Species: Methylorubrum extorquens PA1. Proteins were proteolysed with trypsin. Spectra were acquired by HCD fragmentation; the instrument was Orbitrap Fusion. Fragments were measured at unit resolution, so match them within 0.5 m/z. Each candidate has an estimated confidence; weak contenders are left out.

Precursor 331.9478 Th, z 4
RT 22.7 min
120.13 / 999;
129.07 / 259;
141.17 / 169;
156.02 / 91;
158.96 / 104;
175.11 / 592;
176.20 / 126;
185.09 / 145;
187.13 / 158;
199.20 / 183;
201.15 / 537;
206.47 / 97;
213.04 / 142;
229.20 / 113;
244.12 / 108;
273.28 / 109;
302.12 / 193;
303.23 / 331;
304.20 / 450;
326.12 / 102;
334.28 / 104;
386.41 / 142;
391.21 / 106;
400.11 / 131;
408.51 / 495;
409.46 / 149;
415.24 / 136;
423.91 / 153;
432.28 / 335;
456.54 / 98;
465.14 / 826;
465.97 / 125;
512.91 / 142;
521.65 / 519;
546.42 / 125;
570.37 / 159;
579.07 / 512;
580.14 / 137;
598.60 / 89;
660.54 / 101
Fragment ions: 175.11 -> y1; 303.23 -> y2; 432.28 -> y3; 546.42 -> y4; 408.51 -> y6²⁺; 465.14 -> y7²⁺; 521.65 -> y8²⁺; 579.07 -> y9²⁺; 386.41 -> y9³⁺; 415.24 -> y3-NH3; 141.17 -> a2
Call: APDIIIRNEKR
Estimated confidence: very strong
Modified residues: none
Precursor mass error: -0.1 ppm
Explained intensity: 44%
Cleavages seen: 8 of 10
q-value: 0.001
Protein match: DNA-directed RNA polymerase subunit beta' (rpoC, A9W8N9)
Taxon: Methylorubrum extorquens